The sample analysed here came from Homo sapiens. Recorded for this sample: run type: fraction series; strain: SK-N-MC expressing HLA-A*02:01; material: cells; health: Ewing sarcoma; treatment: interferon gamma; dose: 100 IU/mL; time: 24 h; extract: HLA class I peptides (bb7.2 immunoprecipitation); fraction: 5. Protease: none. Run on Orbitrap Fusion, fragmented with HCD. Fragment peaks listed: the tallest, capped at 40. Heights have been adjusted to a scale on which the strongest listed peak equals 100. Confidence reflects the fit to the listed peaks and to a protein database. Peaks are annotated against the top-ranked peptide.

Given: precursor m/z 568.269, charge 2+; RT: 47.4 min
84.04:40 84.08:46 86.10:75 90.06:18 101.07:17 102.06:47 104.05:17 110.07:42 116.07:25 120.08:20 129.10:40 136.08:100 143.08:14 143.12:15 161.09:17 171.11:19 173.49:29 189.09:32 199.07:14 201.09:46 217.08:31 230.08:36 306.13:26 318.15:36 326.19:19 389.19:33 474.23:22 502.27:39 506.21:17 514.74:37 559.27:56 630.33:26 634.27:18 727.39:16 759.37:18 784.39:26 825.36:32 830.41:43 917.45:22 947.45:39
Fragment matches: y1+ at 90.06; y3+ at 306.13; y5+ at 506.21; y6+ at 634.27; b2+ at 171.11; b3+ at 318.15; b4+ at 389.19; b5+ at 502.27; b6+ at 630.33; b7+ at 759.37; b8+ at 830.41; b9+ at 917.45; y2-H2O+ at 201.09; a2+ at 143.12; p-H2O++ at 559.27; SE-CO internal at 189.09; SE-H2O internal at 199.07; SE internal at 217.08; imm(E-H2O) at 84.04; imm(L/I) at 86.10; imm(Q) at 101.07; imm(E) at 102.06; imm(M) at 104.05
Leading candidate: AVM(ox)ALQEASEA
Confidence: almost certain
Calculated monoisotopic mass: 1134.5227 Da | Intensity explained: 56% | Bonds covered: 9 of 10 | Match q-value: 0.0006 | Protein match: Histone H3.2 (H3C15, Q71DI3) | Residues: 89-99 | Species: Homo sapiens | Order taken from the database: A1-V2